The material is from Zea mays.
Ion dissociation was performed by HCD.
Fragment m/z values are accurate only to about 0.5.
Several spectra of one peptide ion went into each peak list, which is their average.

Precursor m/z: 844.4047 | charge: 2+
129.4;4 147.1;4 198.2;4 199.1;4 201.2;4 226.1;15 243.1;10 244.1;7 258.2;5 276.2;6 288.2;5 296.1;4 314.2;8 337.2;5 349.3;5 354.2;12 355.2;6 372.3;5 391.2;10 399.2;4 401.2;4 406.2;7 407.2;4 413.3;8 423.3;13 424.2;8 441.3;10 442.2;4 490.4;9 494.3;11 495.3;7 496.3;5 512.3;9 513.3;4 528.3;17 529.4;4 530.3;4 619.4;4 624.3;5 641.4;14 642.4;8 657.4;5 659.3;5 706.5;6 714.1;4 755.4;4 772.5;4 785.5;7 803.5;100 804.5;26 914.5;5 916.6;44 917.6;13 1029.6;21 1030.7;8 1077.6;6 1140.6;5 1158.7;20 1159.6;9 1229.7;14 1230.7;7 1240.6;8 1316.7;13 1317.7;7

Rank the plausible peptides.
#1 ENQSAEILPSEVDEK, 99%

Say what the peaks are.
y1 at 147.1; b2-H2O at 226.1; y2-H2O at 258.2; y2 at 276.2; b3-H2O at 354.2; b3 at 372.3; y3 at 391.2; b4-H2O at 441.3; y4 at 490.4; b5-H2O at 512.3; b5 at 530.3; y5 at 619.4; b6-H2O at 641.4; b6 at 659.3; y6 at 706.5; b7-NH3 at 755.4; b7 at 772.5; y7-H2O at 785.5; y7 at 803.5; y7 M+1 at 804.5; y8 at 916.6; y8 M+1 at 917.6; y9 at 1029.6; y9 M+1 at 1030.7; y10-H2O at 1140.6; y10 at 1158.7; y10 M+1 at 1159.6; y11 at 1229.7; y11 M+1 at 1230.7; y12 at 1316.7; y12 M+1 at 1317.7